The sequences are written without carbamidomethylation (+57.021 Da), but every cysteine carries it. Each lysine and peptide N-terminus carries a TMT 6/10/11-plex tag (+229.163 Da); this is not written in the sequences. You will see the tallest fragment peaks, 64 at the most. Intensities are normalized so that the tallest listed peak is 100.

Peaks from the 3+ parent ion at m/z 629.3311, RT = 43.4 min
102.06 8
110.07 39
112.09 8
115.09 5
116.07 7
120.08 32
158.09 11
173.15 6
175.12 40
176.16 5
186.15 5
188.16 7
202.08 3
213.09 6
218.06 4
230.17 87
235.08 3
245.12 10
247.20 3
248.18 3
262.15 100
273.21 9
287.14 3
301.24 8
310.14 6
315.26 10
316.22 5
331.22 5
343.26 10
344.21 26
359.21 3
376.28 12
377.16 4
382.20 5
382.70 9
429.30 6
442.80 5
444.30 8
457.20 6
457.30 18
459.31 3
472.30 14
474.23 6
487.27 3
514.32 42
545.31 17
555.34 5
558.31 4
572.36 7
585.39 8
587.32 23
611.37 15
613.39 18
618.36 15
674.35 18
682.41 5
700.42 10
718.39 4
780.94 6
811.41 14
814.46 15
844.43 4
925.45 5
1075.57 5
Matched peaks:
mz,ion
175.12,y1
545.31,y4
674.35,y5
811.41,y6
925.45,y7
344.21,b1
457.30,b2
514.32,b3
613.39,b4
700.42,b5
814.46,b6
1075.57,b8
158.09,y1-17
287.14,y2-17
682.41,b5-18
316.22,a1
429.30,a2
585.39,a4
102.06,imm. E
110.07,imm. H
112.09,imm. R-17
120.08,imm. F
230.17,cleaved tag
Assignment: NLGVSNFNHEQLER
Confidence: very strong, 99%
Not ruled out: none found
Modifications: only the fixed ones
Formula: C78[13C]4H129N24[15N]O26
Calculated monoisotopic mass: 1884.9645 Da
Bonds covered: 11 of 13
Precursor neutral mass: 1884.971 Da
Order taken from the database: Q11-E13

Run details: The sample was obtained from Mus musculus. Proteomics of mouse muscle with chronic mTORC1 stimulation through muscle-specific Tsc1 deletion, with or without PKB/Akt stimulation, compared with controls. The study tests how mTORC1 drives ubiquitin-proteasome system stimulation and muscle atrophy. Experimental condition: material: skeletal muscle. The proteins underwent trypsin digestion. Which instrument? Q Exactive HF.